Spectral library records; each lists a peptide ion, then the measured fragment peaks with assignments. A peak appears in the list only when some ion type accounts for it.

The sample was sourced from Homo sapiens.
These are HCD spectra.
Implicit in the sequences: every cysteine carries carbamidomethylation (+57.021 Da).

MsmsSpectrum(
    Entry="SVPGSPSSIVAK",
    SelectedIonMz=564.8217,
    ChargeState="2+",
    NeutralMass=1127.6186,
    Mz=np.array([701.430, 159.115, 845.485, 242.117, 471.774, 942.539, 155.084, 788.461, 218.153, 385.730, 147.115, 187.110, 129.104, 317.224, 127.089, 604.378, 130.088, 484.285, 185.095, 462.769, 513.239, 385.214, 517.339, 430.310, 827.475, 555.322, 169.100, 200.142]),
    intensity=np.array([1.000, 0.971, 0.898, 0.742, 0.732, 0.705, 0.627, 0.466, 0.288, 0.285, 0.265, 0.214, 0.186, 0.170, 0.134, 0.122, 0.121, 0.100, 0.097, 0.079, 0.076, 0.068, 0.065, 0.056, 0.053, 0.050, 0.047, 0.047]),
    assignment=["y7", "a2", "y9", "internal-PGS", "y10++", "y10", "internal-PG", "y8", "y2", "y8-H2O++", "y1", "b2", "y1-H2O", "y3", "internal-PG-CO", "y6", "y1-NH3", "internal-PSSIV", "internal-SP", "y10-H2O++", "internal-PGSPSS", "internal-PSSI", "y5", "y4", "y9-H2O", "internal-PSSIVA", "b2-H2O", "y2-H2O"]
)
Chance of being right: 99%

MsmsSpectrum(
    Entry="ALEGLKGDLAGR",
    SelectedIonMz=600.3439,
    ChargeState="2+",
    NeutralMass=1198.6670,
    Mz=np.array([588.313, 416.263, 716.409, 157.134, 886.516, 185.129, 1015.562, 175.120, 371.194, 499.278, 443.761, 829.494, 456.285, 358.708, 508.283, 187.073, 300.158, 303.179, 531.289, 158.094, 997.548, 215.115, 143.119, 564.827, 784.421, 243.136, 171.114, 399.240, 242.187, 215.141, 232.142, 484.277]),
    intensity=np.array([1.000, 0.735, 0.606, 0.533, 0.371, 0.325, 0.285, 0.231, 0.187, 0.177, 0.162, 0.141, 0.134, 0.124, 0.116, 0.106, 0.095, 0.094, 0.090, 0.088, 0.044, 0.040, 0.038, 0.037, 0.035, 0.030, 0.029, 0.029, 0.028, 0.027, 0.027, 0.025]),
    assignment=["y6", "y4", "y7", "a2", "y9", "b2", "y10", "y1", "b4", "y10-H2O++", "y9++", "y8", "a5", "y7++", "y10++", "internal-EG", "internal-LEG", "y3", "y5", "y1-NH3", "y10-H2O", "y2-NH3", "internal-GL-CO", "y11++", "b8", "internal-LE", "internal-GL", "y4-NH3", "internal-LK", "internal-LE-CO", "y2", "b5"]
)
Chance of being right: 99%

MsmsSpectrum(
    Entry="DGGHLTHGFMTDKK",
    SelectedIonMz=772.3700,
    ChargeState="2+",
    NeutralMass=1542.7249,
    Mz=np.array([129.102, 367.136, 275.208, 1064.518, 480.223, 339.140, 826.415, 1269.533, 147.113, 963.465, 763.860, 1177.607, 452.221, 763.360, 581.268, 714.856, 110.071, 718.332, 700.314, 130.086, 244.129, 491.278, 922.414, 461.710, 699.814, 699.316, 1053.459, 217.081, 775.346, 390.235, 686.344, 635.263, 563.261, 1136.482, 705.848, 622.320]),
    intensity=np.array([1.000, 0.847, 0.737, 0.700, 0.525, 0.456, 0.450, 0.443, 0.395, 0.372, 0.358, 0.353, 0.349, 0.340, 0.317, 0.307, 0.302, 0.236, 0.207, 0.205, 0.203, 0.179, 0.177, 0.174, 0.168, 0.103, 0.094, 0.088, 0.086, 0.084, 0.082, 0.081, 0.076, 0.074, 0.072, 0.066]),
    assignment=["y1-H2O", "b4", "y2", "y9", "b5", "a4", "y7", "b12", "y1", "y8", "precursor-NH3++", "y10", "a5", "precursor-H2O++", "b6", "y13++", "Imm-H", "b7", "b7-H2O", "y1-NH3", "internal-DK", "y4", "b9", "b9++", "b13++ M+1", "b13++", "b10", "internal-TD", "b8", "y3", "y12++", "b12++", "b6-H2O", "b11-H2O", "y13-H2O++", "y5"]
)
Chance of being right: 99%